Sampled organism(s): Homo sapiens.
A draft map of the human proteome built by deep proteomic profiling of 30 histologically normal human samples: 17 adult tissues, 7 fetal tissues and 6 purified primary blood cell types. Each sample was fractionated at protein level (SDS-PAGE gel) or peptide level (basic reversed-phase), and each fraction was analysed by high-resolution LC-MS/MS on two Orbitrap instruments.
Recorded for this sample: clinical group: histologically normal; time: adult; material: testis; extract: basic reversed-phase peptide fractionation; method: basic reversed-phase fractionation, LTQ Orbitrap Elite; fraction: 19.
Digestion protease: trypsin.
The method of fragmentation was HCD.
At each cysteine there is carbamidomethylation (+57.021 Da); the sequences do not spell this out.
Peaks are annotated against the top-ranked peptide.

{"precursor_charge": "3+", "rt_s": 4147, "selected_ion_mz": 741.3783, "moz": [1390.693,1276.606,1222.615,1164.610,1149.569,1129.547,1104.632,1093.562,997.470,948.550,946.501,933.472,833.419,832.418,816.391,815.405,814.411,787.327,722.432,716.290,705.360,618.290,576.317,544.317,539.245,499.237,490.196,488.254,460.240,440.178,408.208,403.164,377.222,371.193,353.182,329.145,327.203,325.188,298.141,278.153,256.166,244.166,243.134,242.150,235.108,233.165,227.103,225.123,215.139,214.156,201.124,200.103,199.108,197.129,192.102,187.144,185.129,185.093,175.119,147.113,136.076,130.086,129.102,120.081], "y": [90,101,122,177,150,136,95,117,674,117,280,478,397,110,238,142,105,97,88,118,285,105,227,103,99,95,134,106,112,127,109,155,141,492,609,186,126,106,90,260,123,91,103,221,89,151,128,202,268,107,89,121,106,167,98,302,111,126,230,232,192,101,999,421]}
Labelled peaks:
120.081,immonium F
129.102,y1-H2O
130.086,y1-NH3
147.113,y1
185.093,internal SP
187.144,a2
197.129,b2-H2O
199.108,internal PE-CO
200.103,internal AQ
214.156,internal LQ-CO
215.139,b2
227.103,internal PE
242.150,internal LQ
278.153,y2
298.141,internal PEA
329.145,internal QEA
353.182,y6²⁺
371.193,internal LQE
377.222,y3
403.164,internal PGTM[Oxidation]
408.208,b8-NH3²⁺
488.254,y4-NH3
490.196,internal PGTM[Oxidation]S
576.317,y5
705.360,y6
814.411,b8-H2O
815.405,b8-NH3
816.391,y7-NH3
832.418,b8
833.419,y7
946.501,y8
1093.562,y9
1129.547,b11
1164.610,y10
1276.606,b12
1390.693,y12
Call: TLKPGTM[Oxidation]SPEAFLQEAQVMK - near certain, 99%
Precursor error: +0.4 ppm
Bonds covered: 11 of 19
Source protein: Proto-oncogene tyrosine-protein kinase Src (SRC, P12931)
Protein positions: 299-318
Observed mass: 2221.113 Da